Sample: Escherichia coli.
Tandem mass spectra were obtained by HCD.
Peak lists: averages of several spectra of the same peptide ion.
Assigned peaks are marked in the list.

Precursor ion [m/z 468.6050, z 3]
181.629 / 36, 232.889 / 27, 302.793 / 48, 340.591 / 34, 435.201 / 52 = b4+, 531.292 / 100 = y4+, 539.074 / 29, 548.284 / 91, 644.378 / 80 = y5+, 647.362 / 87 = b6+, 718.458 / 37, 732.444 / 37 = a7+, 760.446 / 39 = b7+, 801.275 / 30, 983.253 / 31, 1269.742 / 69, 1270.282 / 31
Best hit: HAPEVILLELNR
Assignment confidence: good
Mods: none; Monoisotopic mass: 1402.7932 Da; Explained intensity: 46%; Residues whose order the peaks leave open: H1-E4, V5-I6, E9-R12